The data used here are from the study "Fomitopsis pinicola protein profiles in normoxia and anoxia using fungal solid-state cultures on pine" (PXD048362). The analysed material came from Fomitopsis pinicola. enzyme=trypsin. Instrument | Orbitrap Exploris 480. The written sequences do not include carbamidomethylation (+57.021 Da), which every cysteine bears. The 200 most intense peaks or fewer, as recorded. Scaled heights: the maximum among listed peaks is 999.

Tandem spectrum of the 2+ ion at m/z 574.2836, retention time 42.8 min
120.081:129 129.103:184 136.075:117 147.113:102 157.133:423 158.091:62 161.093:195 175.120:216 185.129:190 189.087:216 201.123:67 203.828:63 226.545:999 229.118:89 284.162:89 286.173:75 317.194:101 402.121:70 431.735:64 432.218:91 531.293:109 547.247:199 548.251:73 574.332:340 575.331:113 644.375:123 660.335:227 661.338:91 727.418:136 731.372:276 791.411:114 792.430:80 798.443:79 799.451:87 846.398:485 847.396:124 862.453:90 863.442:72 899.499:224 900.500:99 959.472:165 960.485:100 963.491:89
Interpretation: TSLDALDDAAR (almost certain, 99%)
Chemical formula: C46H78N14O20
Calculated monoisotopic mass: 1146.5517 Da
Mass error: +0.8 ppm
Backbone bonds with an ion: 8 of 10
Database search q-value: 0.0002
Source protein: TPR-like protein (FOMPIDRAFT_1047733, S8EHH3)
Position in protein: 905-915
Annotation: 846.398 -> y8 | 731.372 -> y7 | 660.335 -> y6 | 175.120 -> y1 | 189.087 -> b2 | 547.247 -> y5 | 161.093 -> a2 | 959.472 -> y9 | 847.396 -> y8 isotope | 317.194 -> y3 | 661.338 -> y6 isotope | 432.218 -> y4 | 284.162 -> b3-H2O | 548.251 -> y5 isotope | 158.091 -> y1-NH3